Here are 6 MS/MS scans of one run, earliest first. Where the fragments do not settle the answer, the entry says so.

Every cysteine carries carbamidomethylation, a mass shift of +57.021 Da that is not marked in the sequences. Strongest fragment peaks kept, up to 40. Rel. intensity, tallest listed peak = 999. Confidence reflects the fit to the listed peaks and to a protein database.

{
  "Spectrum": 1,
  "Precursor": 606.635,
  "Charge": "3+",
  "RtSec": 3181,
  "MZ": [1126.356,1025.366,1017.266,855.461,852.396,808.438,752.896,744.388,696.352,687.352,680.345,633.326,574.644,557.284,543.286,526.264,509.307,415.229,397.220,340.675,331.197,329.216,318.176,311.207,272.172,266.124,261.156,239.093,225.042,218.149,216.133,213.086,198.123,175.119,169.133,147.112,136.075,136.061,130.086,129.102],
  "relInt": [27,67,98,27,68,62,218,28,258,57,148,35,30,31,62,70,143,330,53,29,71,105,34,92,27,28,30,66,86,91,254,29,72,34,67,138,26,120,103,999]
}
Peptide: SKIGS[Phospho]TENLKHQPGGGK (fairly confident) / SKIGST[Phospho]ENLKHQPGGGK (doubtful)
Same sequence; the site is what is uncertain.
Cleavages seen: 10 of 16 | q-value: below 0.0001
Assigned peaks for the leading candidate: y1 at 147.112; y3 at 261.156; y4 at 318.176; y5 at 415.229; y6 at 543.286; y7 at 680.345; y7^2 at 340.675; y8 at 808.438; y12^2 at 633.326; b2 at 216.133; b3 at 329.216; y1-18 at 129.102; y1-17 at 130.086; y6-17 at 526.264; y14-98^2 at 696.352; y15-98^2 at 752.896; b2-18 at 198.123; b3-18 at 311.207; int(HQ) at 266.124

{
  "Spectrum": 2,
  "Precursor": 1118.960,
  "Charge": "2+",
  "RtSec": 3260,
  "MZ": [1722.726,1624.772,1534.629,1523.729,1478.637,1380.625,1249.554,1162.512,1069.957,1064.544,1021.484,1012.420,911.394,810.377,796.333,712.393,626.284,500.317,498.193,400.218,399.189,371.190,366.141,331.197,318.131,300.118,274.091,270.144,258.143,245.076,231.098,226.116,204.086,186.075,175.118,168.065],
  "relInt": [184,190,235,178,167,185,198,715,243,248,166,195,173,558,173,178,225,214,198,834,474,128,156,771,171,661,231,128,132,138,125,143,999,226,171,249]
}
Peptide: TESVTSGPMSPEGS[Phospho]PSKS[Phospho]PSK (fairly confident)
Cleavages seen: 6 of 20 | Source protein: Adducin 2 (ADD2, F7CGX1) | Protein's organism: Macaca mulatta
Assigned peaks: y3 at 331.197; y4 at 498.193; y5 at 626.284; y7 at 810.377; b2 at 231.098; b3 at 318.131; y4-98 at 400.218; y7-98 at 712.393; y11-98 at 1162.512; y12-98 at 1249.554; y18-98^2 at 911.394; b3-18 at 300.118; b4-18 at 399.189; b17-17 at 1722.726; prec-98^2 at 1069.957

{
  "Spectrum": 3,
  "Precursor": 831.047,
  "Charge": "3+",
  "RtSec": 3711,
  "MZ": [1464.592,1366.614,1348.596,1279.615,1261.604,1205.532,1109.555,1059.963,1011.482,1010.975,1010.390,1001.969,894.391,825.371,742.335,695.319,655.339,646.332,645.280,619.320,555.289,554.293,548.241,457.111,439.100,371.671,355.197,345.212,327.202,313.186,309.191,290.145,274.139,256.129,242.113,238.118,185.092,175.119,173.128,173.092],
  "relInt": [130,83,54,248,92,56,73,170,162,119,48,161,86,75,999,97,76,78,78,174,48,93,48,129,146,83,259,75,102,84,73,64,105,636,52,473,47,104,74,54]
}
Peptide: ATTVPGSPSKTPEEVST[Phospho]PPEEDR (fairly confident) / ATTVPGSPSKTPEEVS[Phospho]TPPEEDR (doubtful)
Same sequence; the site is what is uncertain.
Cleavages seen: 9 of 22
Assigned peaks for the leading candidate: y1 at 175.119; y2 at 290.145; y5 at 645.280; y6 at 742.335; y6^2 at 371.671; y8 at 1010.390; y12 at 1464.592; y19^2 at 1059.963; b2 at 173.092; b3 at 274.139; y12-98 at 1366.614; y19-98^2 at 1010.975; b3-18 at 256.129; b4-18 at 355.197; prec-17^3 at 825.371; int(SP) at 185.092; int(PGS) at 242.113; int(KTP-18) at 309.191; int(PSK) at 313.186; int(KTP) at 327.202; int(PGSPSK) at 554.293; y19-98^2 isotope at 1011.482

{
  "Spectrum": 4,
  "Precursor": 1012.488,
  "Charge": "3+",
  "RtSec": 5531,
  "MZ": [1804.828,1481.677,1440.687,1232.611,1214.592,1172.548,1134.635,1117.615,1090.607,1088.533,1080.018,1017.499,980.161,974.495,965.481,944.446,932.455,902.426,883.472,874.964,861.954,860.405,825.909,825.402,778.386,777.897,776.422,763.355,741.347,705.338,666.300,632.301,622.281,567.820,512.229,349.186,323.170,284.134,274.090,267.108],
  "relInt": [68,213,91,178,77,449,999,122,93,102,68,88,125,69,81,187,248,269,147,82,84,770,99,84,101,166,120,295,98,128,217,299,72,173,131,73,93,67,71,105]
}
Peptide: RRATLGPT[Phospho]PTTPPQPPDPSQPPPGPMQH (tentative) / RRAT[Phospho]LGPTPTTPPQPPDPSQPPPGPMQH (doubtful) / RRATLGPTPTT[Phospho]PPQPPDPSQPPPGPMQH (doubtful)
Same sequence; the site is what is uncertain.
Assigned peaks for the leading candidate: y2 at 284.134; y4 at 512.229; y6 at 666.300; y7 at 763.355; y8 at 860.405; y11 at 1172.548; y14 at 1481.677; y14^2 at 741.347; y17^2 at 902.426; b11 at 1232.611; b14^2 at 777.897; b17^2 at 932.455; b20^2 at 1088.533; b27^2 at 1440.687; y2-17 at 267.108; y18-17^2 at 944.446; b11-98 at 1134.635; b11-18 at 1214.592; b11-98^2 at 567.820; b13-17^2 at 705.338; b17-98^2 at 883.472; b20-17^2 at 1080.018; int(PPQ) at 323.170; int(PPPG) at 349.186; int(PPDPSQ) at 622.281; int(PPQPPD) at 632.301

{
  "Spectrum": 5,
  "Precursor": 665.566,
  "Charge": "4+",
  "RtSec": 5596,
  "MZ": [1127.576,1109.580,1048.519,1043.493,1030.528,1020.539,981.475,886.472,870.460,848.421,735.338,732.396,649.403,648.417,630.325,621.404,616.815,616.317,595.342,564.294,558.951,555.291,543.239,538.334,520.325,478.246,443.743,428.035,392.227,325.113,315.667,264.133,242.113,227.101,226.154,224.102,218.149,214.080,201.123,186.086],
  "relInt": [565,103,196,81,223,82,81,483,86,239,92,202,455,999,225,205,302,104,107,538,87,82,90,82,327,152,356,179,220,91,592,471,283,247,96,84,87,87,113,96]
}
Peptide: TSSES[Phospho]IYSRPGSSIPGSPGHTIYAK (doubtful) / TS[Phospho]SESIYSRPGSSIPGSPGHTIYAK (doubtful) / TSS[Phospho]ESIYSRPGSSIPGSPGHTIYAK (doubtful) / TSSESIYS[Phospho]RPGSSIPGSPGHTIYAK (doubtful)
Same sequence; the site is what is uncertain.
Assigned peaks for the leading candidate: y2 at 218.149; y5 at 595.342; y6 at 732.396; y8 at 886.472; y8^2 at 443.743; y10 at 1030.528; y11 at 1127.576; y11^2 at 564.294; y2-17 at 201.123; y9-18^2 at 478.246; y11-18 at 1109.580; y11-18^2 at 555.291; int(PGS-18) at 224.102; int(PGS) at 242.113

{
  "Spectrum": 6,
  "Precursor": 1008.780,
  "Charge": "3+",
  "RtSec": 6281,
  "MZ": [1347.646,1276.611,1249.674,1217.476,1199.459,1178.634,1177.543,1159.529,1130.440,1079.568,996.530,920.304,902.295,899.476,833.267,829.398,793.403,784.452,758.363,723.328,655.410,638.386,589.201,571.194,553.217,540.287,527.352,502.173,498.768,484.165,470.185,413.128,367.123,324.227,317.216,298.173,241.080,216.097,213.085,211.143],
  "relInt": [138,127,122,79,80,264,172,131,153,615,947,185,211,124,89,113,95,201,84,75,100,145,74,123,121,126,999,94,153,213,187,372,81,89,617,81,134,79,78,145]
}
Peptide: EEGDASEDSPLSSASSQAVT[Phospho]PDEQPILGK (confident)
Cleavages seen: 15 of 28 | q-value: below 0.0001
Assigned peaks: y3 at 317.216; y5 at 527.352; y6 at 655.410; y7 at 784.452; y8 at 899.476; y9 at 996.530; y9^2 at 498.768; y10 at 1177.543; y11 at 1276.611; y12 at 1347.646; b5 at 502.173; b6 at 589.201; b8 at 833.267; b9 at 920.304; b11 at 1130.440; b12 at 1217.476; y6-17 at 638.386; y10-98 at 1079.568; y10-18 at 1159.529; y10-98^2 at 540.287; y11-98 at 1178.634; y12-98 at 1249.674; b2-18 at 241.080; b4-18 at 413.128; b5-18 at 484.165; b6-18 at 571.194; b9-18 at 902.295; b12-18 at 1199.459; int(PL) at 211.143; int(PD) at 213.085; int(SQ) at 216.097; int(SPL) at 298.173; int(PIL) at 324.227; int(PDEQ) at 470.185

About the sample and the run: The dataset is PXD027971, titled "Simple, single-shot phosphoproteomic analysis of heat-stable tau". Organisms in this study: Macaca mulatta and Rattus norvegicus. Recorded for this sample: material: dorsolateral prefrontal cortex; time: 28.6 years of age; age group: aged; extract: heat-stable fraction, TiO2 phosphopeptide enrichment. Proteolysis was carried out with trypsin. Mass spectrometer used: Q Exactive.